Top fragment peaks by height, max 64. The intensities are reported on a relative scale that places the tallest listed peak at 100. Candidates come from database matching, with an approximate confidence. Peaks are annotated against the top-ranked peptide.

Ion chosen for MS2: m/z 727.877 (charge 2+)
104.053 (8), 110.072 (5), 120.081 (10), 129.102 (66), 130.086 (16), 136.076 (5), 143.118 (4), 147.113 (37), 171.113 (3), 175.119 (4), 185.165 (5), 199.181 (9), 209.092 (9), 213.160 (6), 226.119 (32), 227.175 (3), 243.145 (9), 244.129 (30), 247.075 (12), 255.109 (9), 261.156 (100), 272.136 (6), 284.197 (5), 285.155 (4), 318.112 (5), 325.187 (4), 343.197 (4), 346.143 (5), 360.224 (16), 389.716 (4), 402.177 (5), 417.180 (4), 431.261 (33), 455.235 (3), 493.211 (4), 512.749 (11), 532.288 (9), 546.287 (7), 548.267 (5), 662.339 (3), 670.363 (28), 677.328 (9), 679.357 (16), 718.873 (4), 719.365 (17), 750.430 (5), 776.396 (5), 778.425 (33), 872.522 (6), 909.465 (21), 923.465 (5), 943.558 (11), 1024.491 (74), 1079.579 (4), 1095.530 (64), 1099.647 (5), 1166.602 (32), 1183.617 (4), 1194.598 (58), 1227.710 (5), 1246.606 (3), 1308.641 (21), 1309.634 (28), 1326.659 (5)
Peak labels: 147.113 [y1+], 261.156 [y2+], 360.224 [y3+], 431.261 [y4+], 546.287 [y5+], 677.328 [y6+], 776.396 [y7+], 923.465 [y8+], 1183.617 [y10+], 670.363 [y11++], 272.136 [b2+], 532.288 [b4+], 679.357 [b5+], 778.425 [b6+], 389.716 [b6++], 909.465 [b7+], 455.235 [b7++], 1024.491 [b8+], 512.749 [b8++], 1095.530 [b9+], 548.267 [b9++], 1194.598 [b10+], 1308.641 [b11+], 129.102 [y1-H2O+], 130.086 [y1-NH3+], 243.145 [y2-H2O+], 244.129 [y2-NH3+], 343.197 [y3-NH3+], 255.109 [b2-NH3+], 402.177 [b3-NH3+], 750.430 [a6+], 1166.602 [a10+], 718.873 [precursor-H2O++], 719.365 [precursor-NH3++], 143.118 [internal AV-CO], 171.113 [internal AV], 247.075 [internal MD], 285.155 [internal AVN], 318.112 [internal MDA], 346.143 [internal VMD], 417.180 [internal VMDA], 493.211 [internal FVMD], 104.053 [imm. M], 120.081 [imm. F], 1309.634 [b11+ 13C]
Top candidate: DRFLFVMDAVNK 0.99
Molecular formula: C66H103N17O18S
Monoisotopic mass: 1453.7388 Da
Intensity explained: 87%
Measured neutral mass: 1453.739 Da

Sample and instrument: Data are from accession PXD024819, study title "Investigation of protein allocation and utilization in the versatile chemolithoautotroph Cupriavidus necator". Sample source (organism): Cupriavidus necator H16. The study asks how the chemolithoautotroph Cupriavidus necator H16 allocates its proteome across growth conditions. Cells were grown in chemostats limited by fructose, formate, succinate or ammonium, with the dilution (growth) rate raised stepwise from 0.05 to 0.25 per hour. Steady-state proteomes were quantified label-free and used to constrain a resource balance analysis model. Conditions of this sample: strain: H16 (DSM 428); genome: GCA_000009285.2; material: whole cells; setting: chemostat steady state; medium: minimal medium, ammonium limitation (fructose carbon source); dilution rate: 0.20 per hour. Protein cleavage by trypsin. Tandem mass spectra were obtained on Q Exactive HF by means of HCD fragmentation.